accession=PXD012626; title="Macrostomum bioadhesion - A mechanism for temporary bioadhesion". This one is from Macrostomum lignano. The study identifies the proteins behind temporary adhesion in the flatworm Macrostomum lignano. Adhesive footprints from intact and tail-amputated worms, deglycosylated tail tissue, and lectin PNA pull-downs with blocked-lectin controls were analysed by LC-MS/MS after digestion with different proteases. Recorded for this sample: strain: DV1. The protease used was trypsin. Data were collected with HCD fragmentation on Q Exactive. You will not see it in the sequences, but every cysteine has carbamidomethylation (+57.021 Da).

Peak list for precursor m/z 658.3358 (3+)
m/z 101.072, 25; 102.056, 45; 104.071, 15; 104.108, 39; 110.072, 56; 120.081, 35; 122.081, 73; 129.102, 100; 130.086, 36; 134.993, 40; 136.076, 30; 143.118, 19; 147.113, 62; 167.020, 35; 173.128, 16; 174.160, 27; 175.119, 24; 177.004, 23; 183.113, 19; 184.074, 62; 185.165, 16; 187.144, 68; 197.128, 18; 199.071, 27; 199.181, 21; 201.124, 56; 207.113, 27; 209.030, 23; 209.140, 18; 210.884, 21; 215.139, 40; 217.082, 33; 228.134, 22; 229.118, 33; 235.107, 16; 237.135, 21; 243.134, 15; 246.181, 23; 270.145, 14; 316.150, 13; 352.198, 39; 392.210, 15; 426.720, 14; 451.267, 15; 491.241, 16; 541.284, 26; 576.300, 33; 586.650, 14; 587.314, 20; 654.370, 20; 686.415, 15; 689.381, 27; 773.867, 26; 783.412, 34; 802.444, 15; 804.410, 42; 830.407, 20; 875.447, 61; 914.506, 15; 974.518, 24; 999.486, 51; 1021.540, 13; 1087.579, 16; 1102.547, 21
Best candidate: QRQQLESEVADLSNEVK
Confidence: 0.99
Modifications: none
Chemical formula: C81H137N25O32
Mass error: -0.3 ppm
Backbone bonds with an ion: 10 of 16
Residues whose order the peaks leave open: Q1-Q4, S7-E8, S13-E15
Matched peaks: y1 147.113; y2 246.181; y5 576.300; y6 689.381; y7 804.410; y8 875.447; y9 974.518; b4 541.284; b5 654.370; b6 783.412; b6++ 392.210; b8 999.486; y1-H2O 129.102; y1-NH3 130.086; b7-H2O++ 426.720; b8-H2O++ 491.241; a1 101.072; SEV internal 316.150; immonium E 102.056